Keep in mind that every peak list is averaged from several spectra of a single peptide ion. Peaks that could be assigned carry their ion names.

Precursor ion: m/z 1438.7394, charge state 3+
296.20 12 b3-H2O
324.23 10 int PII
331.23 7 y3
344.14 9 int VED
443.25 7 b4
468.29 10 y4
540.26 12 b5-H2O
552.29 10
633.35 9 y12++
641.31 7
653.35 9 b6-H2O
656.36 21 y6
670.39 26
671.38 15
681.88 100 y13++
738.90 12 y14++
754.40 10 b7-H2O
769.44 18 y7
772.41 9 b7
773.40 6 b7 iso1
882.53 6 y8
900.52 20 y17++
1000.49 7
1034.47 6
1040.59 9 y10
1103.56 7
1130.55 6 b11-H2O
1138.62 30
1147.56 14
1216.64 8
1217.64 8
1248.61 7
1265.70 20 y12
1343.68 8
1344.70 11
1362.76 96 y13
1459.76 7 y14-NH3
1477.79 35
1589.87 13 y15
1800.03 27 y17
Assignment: LTVEDLTGGN[+0.9840]FTITN[+0.9840]GGVFGSLMSTPIINPPQSAILGMHAIK
Est. probability: 60%
Also possible: LTVEDLTGGNFTITN[+0.9840]GGVFGSLMSTPIIN[+0.9840]PPQSAILGMHAIK (30%)
Protein match: Dihydrolipoyllysine-residue succinyltransferase component of 2-oxoglutarate dehydrogenase complex (sucB, P0AFG6)
Residues: 311-352
Organism: Escherichia coli

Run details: Sample organism: Escherichia coli. Fragmentation technique: HCD.